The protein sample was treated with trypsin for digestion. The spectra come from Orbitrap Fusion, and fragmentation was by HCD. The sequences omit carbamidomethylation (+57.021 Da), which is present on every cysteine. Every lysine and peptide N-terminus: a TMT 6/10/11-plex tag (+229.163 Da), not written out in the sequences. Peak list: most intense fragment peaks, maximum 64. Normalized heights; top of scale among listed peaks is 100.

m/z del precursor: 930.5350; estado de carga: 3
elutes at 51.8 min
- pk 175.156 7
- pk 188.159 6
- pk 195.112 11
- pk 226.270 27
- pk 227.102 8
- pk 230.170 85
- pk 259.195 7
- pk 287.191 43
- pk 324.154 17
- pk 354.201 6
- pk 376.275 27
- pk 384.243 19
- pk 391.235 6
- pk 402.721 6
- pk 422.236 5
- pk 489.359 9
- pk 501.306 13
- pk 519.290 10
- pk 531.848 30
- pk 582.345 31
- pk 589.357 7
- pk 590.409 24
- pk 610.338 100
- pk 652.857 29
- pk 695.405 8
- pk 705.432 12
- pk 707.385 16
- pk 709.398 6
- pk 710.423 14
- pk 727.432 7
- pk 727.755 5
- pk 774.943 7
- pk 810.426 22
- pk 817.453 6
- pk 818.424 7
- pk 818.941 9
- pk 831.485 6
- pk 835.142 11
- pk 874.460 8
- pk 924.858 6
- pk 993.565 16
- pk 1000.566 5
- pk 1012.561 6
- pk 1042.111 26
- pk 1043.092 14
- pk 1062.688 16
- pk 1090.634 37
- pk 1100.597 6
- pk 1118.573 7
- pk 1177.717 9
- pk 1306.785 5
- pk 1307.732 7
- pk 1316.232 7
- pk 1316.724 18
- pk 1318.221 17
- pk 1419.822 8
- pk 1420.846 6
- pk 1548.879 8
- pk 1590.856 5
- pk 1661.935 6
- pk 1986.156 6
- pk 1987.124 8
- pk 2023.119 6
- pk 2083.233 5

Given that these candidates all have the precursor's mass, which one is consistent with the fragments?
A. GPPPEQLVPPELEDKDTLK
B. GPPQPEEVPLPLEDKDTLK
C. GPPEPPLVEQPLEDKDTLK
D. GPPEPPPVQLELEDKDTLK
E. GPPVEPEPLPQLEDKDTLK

Option D: GPPEPPPVQLELEDKDTLK. Matched b and y fragment ions: 20 for A, 15 for B, 22 for C, 26 for D and 16 for E.

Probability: 99%
Assignments: 610.338 is b4, 230.170 is cleaved tag, 287.191 is b1, 1090.634 is y15++, 582.345 is a4, 531.848 is y5++, 376.275 is y1, 1042.111 is y14++, 590.409 is y3, 384.243 is b2, 324.154 is internal PPE, 707.385 is b5, 993.565 is y13++, 1062.688 is y5, 710.423 is y8++, 1043.092 is b15++, 705.432 is y4, 835.142 is y18+++, 195.112 is internal PP, 519.290 is internal PPPVQ, 1177.717 is y6, 489.359 is y2, 1548.879 is y9, 1419.822 is y8, 227.102 is internal PE, 774.943 is y9++, 259.195 is a1, 589.357 is y6++, 1986.156 is y13, 831.485 is y10++, 1100.597 is b16++, 391.235 is internal PPPV, 924.858 is precursor-NH3+++, 1000.566 is b8, 422.236 is internal PPVQ, 2083.233 is y14, 1306.785 is y7